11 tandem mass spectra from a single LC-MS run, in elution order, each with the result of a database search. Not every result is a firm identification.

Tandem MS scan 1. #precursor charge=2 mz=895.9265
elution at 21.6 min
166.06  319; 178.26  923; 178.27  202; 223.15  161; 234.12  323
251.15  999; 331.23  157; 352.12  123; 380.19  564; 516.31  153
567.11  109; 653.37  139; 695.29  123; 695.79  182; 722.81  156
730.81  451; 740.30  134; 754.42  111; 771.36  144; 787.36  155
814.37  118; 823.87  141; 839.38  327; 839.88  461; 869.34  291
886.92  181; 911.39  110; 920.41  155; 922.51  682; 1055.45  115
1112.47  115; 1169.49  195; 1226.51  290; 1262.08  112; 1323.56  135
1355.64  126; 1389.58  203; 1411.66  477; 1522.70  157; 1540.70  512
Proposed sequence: IHEGC(cam)E(me)EPATHNALAK, probability 0.85
Protein: Clathrin heavy chain (CLTC, A0A096P4W8)
Precursor neutral mass: 1789.838 Da
Peaks accounted for: 223.15 (a(2)); 251.15 (b(2)); 331.23 (y(3)); 380.19 (b(3)); 516.31 (y(5)); 653.37 (y(6)); 730.81 (b(13)++); 740.30 (b(6)); 754.42 (y(7)); 787.36 (b(14)++); 839.38 (y(15)++); 839.88 (y(15)++ 13C); 869.34 (b(7)); 886.92 (precursor-H2O++); 922.51 (y(9)); 1389.58 (b(12)); 1411.66 (y(13)); 1522.70 (y(14)-H2O); 1540.70 (y(14))

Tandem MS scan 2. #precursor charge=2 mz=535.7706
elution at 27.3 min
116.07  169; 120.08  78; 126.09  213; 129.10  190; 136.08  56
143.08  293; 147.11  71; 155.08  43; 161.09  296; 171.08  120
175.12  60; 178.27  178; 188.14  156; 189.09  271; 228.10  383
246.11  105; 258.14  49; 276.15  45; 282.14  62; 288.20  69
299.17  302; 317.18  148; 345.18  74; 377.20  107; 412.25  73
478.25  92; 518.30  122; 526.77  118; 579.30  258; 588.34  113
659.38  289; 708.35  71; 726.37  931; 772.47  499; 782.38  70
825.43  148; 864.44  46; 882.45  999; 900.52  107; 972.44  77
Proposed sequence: STGVFTTTEK, probability 0.99
Precursor neutral mass: 1069.527 Da
Peaks accounted for: 120.08 (imm. F); 129.10 (y(1)-H2O); 147.11 (y(1)); 161.09 (a(2)); 171.08 (b(2)-H2O); 189.09 (b(2)); 228.10 (b(3)-H2O); 246.11 (b(3)); 258.14 (y(2)-H2O); 276.15 (y(2)); 317.18 (a(4)); 345.18 (b(4)); 377.20 (y(3)); 478.25 (y(4)); 526.77 (precursor-H2O++); 579.30 (y(5)); 708.35 (y(6)-H2O); 726.37 (y(6)); 825.43 (y(7)); 864.44 (y(8)-H2O); 882.45 (y(8))

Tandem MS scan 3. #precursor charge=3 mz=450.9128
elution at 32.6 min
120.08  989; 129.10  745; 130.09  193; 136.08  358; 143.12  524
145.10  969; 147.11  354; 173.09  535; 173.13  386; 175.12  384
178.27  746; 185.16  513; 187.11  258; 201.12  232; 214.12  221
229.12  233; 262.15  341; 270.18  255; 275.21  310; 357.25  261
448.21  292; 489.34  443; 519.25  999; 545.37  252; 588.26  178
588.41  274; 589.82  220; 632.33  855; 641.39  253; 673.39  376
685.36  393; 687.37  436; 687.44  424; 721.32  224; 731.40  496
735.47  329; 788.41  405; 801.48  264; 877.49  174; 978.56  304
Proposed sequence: no peptide assigned
Precursor neutral mass: 1349.717 Da

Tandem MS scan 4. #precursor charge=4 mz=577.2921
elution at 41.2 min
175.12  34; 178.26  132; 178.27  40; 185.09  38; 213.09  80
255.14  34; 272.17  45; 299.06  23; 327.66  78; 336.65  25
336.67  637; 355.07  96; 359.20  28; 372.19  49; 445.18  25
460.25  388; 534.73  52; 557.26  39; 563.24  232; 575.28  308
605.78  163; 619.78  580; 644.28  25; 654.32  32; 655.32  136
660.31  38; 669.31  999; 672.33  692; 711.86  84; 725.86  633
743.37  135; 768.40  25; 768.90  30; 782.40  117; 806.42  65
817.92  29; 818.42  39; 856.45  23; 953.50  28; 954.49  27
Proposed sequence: no confident match
Precursor neutral mass: 2305.139 Da

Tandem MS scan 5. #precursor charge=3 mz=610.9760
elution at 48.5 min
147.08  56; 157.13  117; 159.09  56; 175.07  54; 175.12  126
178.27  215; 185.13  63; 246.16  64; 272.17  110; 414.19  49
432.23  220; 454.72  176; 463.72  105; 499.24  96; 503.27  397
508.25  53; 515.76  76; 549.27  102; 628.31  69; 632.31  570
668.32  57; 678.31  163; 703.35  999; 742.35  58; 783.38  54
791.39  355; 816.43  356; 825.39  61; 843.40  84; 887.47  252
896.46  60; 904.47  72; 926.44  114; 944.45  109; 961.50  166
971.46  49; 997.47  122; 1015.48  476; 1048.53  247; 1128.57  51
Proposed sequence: ASFQDRGPEEQLRAAR, probability 0.25
Precursor neutral mass: 1829.906 Da
Peaks accounted for: 175.12 (y(1)); 246.16 (y(2))

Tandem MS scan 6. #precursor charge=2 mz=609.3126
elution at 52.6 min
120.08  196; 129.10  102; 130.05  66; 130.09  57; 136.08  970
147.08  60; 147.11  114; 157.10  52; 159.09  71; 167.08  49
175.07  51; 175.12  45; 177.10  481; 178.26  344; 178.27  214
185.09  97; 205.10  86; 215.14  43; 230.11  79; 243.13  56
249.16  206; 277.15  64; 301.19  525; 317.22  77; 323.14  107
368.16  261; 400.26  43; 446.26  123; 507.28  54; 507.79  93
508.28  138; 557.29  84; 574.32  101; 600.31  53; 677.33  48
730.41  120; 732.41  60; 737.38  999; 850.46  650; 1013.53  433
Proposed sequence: GFYIYQE(me)GVK, probability 0.50
Precursor neutral mass: 1216.611 Da
Peaks accounted for: 120.08 (imm. F); 129.10 (y(1)-H2O); 130.09 (y(1)-NH3); 136.08 (imm. Y); 147.11 (y(1)); 157.10 (int(GV)); 177.10 (a(2)); 205.10 (b(2)); 249.16 (int(YI-CO)); 277.15 (int(YI)); 368.16 (b(3)); 446.26 (y(4)); 557.29 (y(5)-NH3); 574.32 (y(5)); 600.31 (precursor-H2O++); 737.38 (y(6)); 850.46 (y(7)); 1013.53 (y(8))

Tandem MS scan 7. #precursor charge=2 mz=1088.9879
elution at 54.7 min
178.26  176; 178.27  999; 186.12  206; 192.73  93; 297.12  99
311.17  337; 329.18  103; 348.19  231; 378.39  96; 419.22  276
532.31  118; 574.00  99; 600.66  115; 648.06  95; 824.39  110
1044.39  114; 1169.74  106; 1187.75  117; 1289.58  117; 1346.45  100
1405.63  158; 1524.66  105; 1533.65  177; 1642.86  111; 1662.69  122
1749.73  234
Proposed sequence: ITNVSEEDSGE(me)YFC(cam)LASNK, probability 0.35
Precursor neutral mass: 2175.961 Da
Peaks accounted for: 311.17 (b(3)-H2O); 329.18 (b(3)); 348.19 (y(3)); 419.22 (y(4)); 532.31 (y(5)); 1289.58 (y(11)); 1533.65 (y(13)); 1662.69 (y(14)); 1749.73 (y(15))

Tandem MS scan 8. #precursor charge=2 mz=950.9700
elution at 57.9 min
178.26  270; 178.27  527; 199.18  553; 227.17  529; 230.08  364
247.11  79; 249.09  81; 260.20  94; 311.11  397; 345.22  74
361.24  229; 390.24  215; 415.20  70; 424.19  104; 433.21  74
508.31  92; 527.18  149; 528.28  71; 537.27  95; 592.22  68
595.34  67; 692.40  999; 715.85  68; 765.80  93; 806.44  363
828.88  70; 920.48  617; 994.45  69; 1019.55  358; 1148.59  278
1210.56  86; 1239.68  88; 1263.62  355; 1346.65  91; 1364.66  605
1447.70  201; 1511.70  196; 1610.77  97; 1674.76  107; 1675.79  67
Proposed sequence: ILYM(ox)TDEVNNPSFTIK, probability 0.75
Precursor neutral mass: 1899.925 Da
Peaks accounted for: 199.18 (a(2)); 227.17 (b(2)); 249.09 (int(M(ox)T)); 260.20 (y(2)); 311.11 (int(YM(ox))); 361.24 (y(3)); 390.24 (b(3)); 424.19 (int(LYM(ox))); 433.21 (int(PSFT)); 508.31 (y(4)); 527.18 (int(YM(ox)TD)); 537.27 (b(4)); 595.34 (y(5)); 692.40 (y(6)); 806.44 (y(7)); 828.88 (y(14)-H2O++); 920.48 (y(8)); 1019.55 (y(9)); 1148.59 (y(10)); 1263.62 (y(11)); 1346.65 (y(12)-H2O); 1364.66 (y(12)); 1447.70 (y(13)-CH4SO); 1511.70 (y(13)); 1610.77 (y(14)-CH4SO); 1674.76 (y(14))

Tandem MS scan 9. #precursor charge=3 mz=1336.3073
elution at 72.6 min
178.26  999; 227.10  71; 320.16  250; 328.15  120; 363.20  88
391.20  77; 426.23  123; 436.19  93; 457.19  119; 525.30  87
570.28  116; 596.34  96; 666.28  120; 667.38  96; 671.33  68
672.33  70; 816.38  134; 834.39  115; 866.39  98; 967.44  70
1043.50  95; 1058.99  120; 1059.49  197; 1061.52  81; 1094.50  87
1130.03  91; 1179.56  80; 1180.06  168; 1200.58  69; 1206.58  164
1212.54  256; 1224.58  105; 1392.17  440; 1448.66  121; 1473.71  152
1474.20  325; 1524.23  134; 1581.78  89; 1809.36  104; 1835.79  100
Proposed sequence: no peptide assigned
Precursor neutral mass: 4005.900 Da

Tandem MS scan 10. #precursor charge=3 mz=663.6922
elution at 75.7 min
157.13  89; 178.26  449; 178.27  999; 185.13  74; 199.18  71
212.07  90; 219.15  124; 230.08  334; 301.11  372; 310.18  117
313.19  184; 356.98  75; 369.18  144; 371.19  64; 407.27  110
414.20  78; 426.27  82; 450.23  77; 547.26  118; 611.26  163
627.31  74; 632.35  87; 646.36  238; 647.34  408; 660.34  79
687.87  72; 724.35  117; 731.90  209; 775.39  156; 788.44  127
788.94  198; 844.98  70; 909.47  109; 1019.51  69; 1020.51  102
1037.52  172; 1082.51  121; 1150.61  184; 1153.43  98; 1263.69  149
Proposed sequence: DNALLAQLIQDK(cam)LDAYK, probability 0.60; DNALLAQLIQDKLD(cam)AYK, probability 0.05; DNALLAQLIQD(cam)KLDAYK, probability 0.05
Too few site-determining ions to place the modification firmly.
Precursor neutral mass: 1988.055 Da
Peaks accounted for for the first candidate: 212.07 (b(2)-H2O); 230.08 (b(2)); 301.11 (b(3)); 310.18 (y(2)); 313.19 (int(LAQ)); 414.20 (b(4)); 426.27 (int(LLAQ)); 632.35 (y(10)++); 687.87 (y(11)-NH3++); 731.90 (y(12)++); 788.44 (y(13)++); 788.94 (y(13)++ 13C); 844.98 (y(14)++); 909.47 (y(7)); 1019.51 (y(8)-H2O); 1037.52 (y(8)); 1150.61 (y(9)); 1263.69 (y(10))

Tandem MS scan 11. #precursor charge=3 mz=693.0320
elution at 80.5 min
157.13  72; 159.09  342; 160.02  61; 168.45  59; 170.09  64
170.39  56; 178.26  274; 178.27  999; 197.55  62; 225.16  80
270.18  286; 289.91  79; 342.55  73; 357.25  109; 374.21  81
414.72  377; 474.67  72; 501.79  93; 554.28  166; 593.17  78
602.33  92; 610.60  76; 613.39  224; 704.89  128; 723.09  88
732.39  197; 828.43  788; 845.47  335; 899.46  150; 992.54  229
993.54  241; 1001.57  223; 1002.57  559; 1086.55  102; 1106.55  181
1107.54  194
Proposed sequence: KEDLVFIFWAPEC(pam)APLK, probability 0.40
Precursor neutral mass: 2076.074 Da
Peaks accounted for: 159.09 (imm. W); 357.25 (y(3)); 414.72 (y(7)++); 602.33 (y(5)); 732.39 (b(6)); 828.43 (y(7)); 845.47 (b(7)); 899.46 (y(8)); 992.54 (b(8)); 993.54 (b(8) 13C)

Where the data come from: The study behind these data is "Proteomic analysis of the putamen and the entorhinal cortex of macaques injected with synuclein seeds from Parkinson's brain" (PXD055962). Baboons were injected in the striatum with small or large alpha-synuclein proteopathic seeds purified from Parkinson's disease brains to study prion-like spreading in primates. Proteomics of the putamen (local) and entorhinal cortex (distant) was performed to assess temporal and spatial responses to seed injection. Experimental condition: organism: Papio (baboon). Cleaved with trypsin. Run on Orbitrap Fusion Lumos, fragmented with HCD.